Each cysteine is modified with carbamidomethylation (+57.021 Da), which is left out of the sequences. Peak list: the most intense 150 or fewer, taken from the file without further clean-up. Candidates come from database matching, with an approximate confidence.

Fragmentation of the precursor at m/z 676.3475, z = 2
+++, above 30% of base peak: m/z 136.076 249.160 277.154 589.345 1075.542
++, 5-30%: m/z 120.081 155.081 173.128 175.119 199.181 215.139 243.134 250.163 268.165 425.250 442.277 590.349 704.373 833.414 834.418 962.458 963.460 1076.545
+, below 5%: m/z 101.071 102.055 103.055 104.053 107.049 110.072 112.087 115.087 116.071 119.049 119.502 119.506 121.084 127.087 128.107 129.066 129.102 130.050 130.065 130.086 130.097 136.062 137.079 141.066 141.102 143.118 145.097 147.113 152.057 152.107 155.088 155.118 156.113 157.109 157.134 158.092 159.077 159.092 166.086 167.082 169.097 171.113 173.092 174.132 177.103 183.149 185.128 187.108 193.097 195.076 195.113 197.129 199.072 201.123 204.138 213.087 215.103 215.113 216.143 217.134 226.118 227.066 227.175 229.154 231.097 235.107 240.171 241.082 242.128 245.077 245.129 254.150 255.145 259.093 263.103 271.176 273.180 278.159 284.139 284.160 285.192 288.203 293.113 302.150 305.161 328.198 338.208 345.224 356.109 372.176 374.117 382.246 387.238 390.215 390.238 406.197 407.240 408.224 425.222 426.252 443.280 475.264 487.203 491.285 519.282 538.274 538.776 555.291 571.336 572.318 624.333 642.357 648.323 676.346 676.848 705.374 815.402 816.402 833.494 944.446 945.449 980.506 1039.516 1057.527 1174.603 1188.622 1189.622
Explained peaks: 102.055 = imm. E | 112.087 = imm. R-NH3 | 120.081 = imm. F | 121.084 = imm. F 13C | 127.087 = int PG-CO | 136.076 = imm. Y | 137.079 = imm. Y 13C | 143.118 = int GI-CO | 155.081 = int PG | 157.109 = y1-H2O | 158.092 = y1-NH3 | 171.113 = int GI | 175.119 = y1 | 199.181 = int LL-CO | 215.139 = int LE-CO | 216.143 = int LE-CO 13C | 217.134 = int FP-CO | 227.066 = int ED-H2O | 227.175 = int LL | 231.097 = int EE-CO | 235.107 = int DF-CO | 241.082 = int EE-H2O | 243.134 = int LE | 245.077 = int ED | 245.129 = int FP | 249.160 = a2 | 250.163 = a2 13C | 259.093 = int EE | 263.103 = int DF | 268.165 = int PGI | 271.176 = y2-NH3 | 277.154 = b2 | 278.159 = b2 13C | 288.203 = y2 | 302.150 = int FPG | 328.198 = y3-NH3 | 345.224 = y3 | 356.109 = int EED-H2O | 372.176 = int LEE | 374.117 = int EED | 390.238 = b3 | 425.250 = y4-NH3 | 426.252 = y4-NH3 13C | 442.277 = y4 | 443.280 = y4 13C | 487.203 = int LEED | 491.285 = a4 | 519.282 = b4 | 538.274 = y9²⁺ | 538.776 = y9²⁺ 13C | 572.318 = y5-NH3 | 589.345 = y5 | 590.349 = y5 13C | 648.323 = b5 | 676.346 = parent²⁺ | 676.848 = parent²⁺ 13C | 704.373 = y6 | 705.374 = y6 13C | 815.402 = y7-H2O | 816.402 = y7-H2O 13C | 833.414 = y7 | 834.418 = y7 13C | 944.446 = y8-H2O | 945.449 = y8-H2O 13C | 962.458 = y8 | 963.460 = y8 13C | 1057.527 = y9-H2O | 1075.542 = y9 | 1076.545 = y9 13C | 1188.622 = y10 | 1189.622 = y10 13C
Top hit: YLLEEDFPGIR
Posterior probability: 0.99
PTMs: none | Monoisotopic mass: 1350.6820 Da | Explained intensity: 83% | Backbone bonds with an ion: 10 of 10 | Protein: BMA-RME-1, isoform b (Bma-rme-1, A0A1I9G8A8) | Protein positions: 86-96 | Species: Brugia malayi | Order not shown by the fragments: none

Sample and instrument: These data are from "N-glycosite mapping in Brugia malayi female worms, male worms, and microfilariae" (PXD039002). Derived from Brugia malayi. Proteins were cut into peptides with trypsin. Instrument and fragmentation method: Q Exactive, HCD.